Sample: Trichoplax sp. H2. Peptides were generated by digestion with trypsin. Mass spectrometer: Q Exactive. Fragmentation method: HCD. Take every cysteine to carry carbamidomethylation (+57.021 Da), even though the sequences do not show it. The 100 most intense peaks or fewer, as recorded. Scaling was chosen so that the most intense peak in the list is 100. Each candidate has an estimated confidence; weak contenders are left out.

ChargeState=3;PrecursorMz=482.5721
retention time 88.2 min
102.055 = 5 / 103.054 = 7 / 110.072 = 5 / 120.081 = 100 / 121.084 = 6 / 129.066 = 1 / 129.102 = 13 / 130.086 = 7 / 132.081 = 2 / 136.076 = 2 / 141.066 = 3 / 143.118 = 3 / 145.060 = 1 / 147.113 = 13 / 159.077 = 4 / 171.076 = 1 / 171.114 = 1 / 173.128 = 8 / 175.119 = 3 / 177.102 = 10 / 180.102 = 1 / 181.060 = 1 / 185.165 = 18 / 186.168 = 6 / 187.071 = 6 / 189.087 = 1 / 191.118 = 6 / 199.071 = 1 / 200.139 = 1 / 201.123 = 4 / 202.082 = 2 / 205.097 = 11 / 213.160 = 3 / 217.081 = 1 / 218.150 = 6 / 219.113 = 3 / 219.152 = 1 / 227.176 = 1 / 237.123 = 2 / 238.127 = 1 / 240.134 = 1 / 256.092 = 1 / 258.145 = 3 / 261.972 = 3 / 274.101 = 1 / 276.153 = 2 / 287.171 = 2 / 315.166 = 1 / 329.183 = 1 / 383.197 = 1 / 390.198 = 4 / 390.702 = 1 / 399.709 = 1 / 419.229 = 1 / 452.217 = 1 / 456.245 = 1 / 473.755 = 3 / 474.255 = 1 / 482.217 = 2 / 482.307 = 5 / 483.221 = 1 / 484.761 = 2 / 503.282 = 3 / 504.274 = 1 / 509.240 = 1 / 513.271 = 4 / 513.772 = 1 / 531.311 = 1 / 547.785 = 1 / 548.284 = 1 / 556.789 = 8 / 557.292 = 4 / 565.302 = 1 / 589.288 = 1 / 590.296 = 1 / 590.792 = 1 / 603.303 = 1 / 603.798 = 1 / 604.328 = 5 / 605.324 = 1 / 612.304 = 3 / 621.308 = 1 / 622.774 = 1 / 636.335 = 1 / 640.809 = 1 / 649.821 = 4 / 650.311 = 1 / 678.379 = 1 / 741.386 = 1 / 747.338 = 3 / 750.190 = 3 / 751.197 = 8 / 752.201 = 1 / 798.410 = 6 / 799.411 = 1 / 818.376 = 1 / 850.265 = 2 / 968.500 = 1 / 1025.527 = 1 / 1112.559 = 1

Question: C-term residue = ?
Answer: Lysine, i.e. K.

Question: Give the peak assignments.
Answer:
147.11 → y1
276.15 → y2
390.20 → y3
503.28 → y4
604.33 → y5
741.39 → y6
798.41 → y7
399.71 → y7^2
456.25 → y8^2
484.76 → y9^2
1025.53 → y10
513.27 → y10^2
1112.56 → y11
556.79 → y11^2
621.31 → y12^2
649.82 → y13^2
205.10 → b2
129.10 → y1-H2O
130.09 → y1-NH3
258.15 → y2-H2O
547.79 → y11-H2O^2
612.30 → y12-H2O^2
640.81 → y13-H2O^2
177.10 → a2
143.12 → int. GI-CO
145.06 → int. SG
159.08 → int. GE-CO
171.11 → int. GI
187.07 → int. GE
189.09 → int. ES-CO
199.07 → int. ES-H2O
202.08 → int. SGG
217.08 → int. ES
256.09 → int. GES-H2O
274.10 → int. GES
315.17 → int. SGGI
329.18 → int. TLN
102.06 → Imm-E
110.07 → Imm-H
120.08 → Imm-F
121.08 → Imm-F iso1
513.77 → y10^2 iso1
548.28 → y11-H2O^2 iso1
557.29 → y11^2 iso1
799.41 → y7 iso1

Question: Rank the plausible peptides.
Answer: FGESGGIGHTLNEK - 99%

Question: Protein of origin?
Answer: Choline/carnitine acyltransferase domain-containing protein (TRIADDRAFT_20587, B3RP88, Trichoplax adhaerens), residues 66 to 79.

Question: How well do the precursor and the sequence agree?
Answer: Against the calculated m/z of 482.5722, the error is -0.1 ppm.

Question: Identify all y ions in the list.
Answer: y1, y2, y3, y4, y5, y6, y7, y8, y9, y10, y11, y12 and y13.

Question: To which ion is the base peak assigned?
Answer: Ion: Imm-F. m/z: 120.081. Corresponds to the immonium ion of phenylalanine.